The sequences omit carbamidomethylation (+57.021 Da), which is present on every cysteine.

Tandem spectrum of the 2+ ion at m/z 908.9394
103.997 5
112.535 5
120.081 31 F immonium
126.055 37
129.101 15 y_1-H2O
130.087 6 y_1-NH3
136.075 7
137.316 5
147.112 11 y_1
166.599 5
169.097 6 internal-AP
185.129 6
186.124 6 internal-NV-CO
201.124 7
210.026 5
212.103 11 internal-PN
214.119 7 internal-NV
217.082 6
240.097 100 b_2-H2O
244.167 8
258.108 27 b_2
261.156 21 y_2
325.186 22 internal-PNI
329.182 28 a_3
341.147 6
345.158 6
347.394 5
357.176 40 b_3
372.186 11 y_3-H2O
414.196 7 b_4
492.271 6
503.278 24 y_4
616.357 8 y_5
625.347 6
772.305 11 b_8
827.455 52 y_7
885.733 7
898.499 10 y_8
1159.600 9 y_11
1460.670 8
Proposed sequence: [Acetyl]-TNVGDEGGFAPNILENK (confident, 99%)
Mods: acetylation on the N-terminus
Calculated mass: 1815.8639 Da
Protein: Alpha-enolase (ENO1, P06733)
Species: Homo sapiens
Order not shown by the fragments: T1-N2, D5-E6, P11-N12, L14-E15

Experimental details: The sample under study is from Homo sapiens. Sample details: run type: fraction series; material: post-mortem brain tissue; clinical group: dementia; fraction: ERLIC fraction 15. Tandem mass spectra were obtained by HCD.